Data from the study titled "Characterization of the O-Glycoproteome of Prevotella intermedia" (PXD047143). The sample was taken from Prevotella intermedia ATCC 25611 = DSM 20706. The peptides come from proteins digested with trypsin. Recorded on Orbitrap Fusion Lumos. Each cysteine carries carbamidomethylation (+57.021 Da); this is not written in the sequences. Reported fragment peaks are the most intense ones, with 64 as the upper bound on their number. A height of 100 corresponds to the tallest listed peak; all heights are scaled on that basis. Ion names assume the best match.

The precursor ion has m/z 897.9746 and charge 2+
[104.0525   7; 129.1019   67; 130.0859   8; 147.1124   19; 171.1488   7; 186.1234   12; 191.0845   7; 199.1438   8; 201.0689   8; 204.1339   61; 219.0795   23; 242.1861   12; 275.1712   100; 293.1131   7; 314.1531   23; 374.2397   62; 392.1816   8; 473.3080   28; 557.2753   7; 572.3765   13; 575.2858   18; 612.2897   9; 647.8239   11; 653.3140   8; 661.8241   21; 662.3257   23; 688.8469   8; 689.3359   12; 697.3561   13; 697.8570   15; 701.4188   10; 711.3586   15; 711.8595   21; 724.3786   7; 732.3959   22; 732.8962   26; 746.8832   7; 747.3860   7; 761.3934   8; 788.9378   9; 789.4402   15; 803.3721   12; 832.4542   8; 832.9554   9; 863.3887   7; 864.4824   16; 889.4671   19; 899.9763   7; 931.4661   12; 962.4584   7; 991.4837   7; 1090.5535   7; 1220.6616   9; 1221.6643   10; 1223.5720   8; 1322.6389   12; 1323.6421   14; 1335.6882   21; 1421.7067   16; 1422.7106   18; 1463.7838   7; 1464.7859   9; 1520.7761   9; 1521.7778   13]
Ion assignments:
ion	m/z
y1 +K	147.1124
y2 +G	204.1339
y3 +A	275.1712
y4 +V	374.2397
y5 +V	473.3080
y6 +V	572.3765
y7 +E	701.4188
y8 +Y	864.4824
y11 +NNK	1220.6616
y12 +D	1335.6882
y13 +K	1463.7838
y13^2+	732.3959
y14^2+ +I	788.9378
y15^2+ +S	832.4542
b2 +MS	219.0795
b5 +IKD	575.2858
b7 +NN	803.3721
b8 +K	931.4661
b10 +YE	1223.5720
b10^2+	612.2897
b11 +V	1322.6389
b11^2+	661.8241
b12 +V	1421.7067
b12^2+	711.3586
b13 +V	1520.7761
y1-H2O	129.1019
y1-NH3	130.0859
y2-H2O	186.1234
b2-H2O	201.0689
b3-H2O	314.1531
b5-H2O	557.2753
b11-NH3^2+	653.3140
a2	191.0845
precursor-NH3^2+	889.4671
internal-VV-CO	171.1488
internal-VV	199.1438
internal-IK	242.1861
internal-YE	293.1131
internal-YEV	392.1816
imm M	104.0525
b11^2+ M+1	662.3257
b12^2+ M+1	711.8595
y13^2+ M+1	732.8962
y14^2+ M+1	789.4402
y15^2+ M+1	832.9554
y11 M+1	1221.6643
b11 M+1	1323.6421
b12 M+1	1422.7106
y13 M+1	1464.7859
b13 M+1	1521.7778
Sequence: MSIKDNNKYEVVVAGK
Probability: 99%
Precursor error: +0.0 ppm
Explained intensity: 88%
Cleavages seen: 14 of 15
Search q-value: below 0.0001
Neutral mass: 1793.935 Da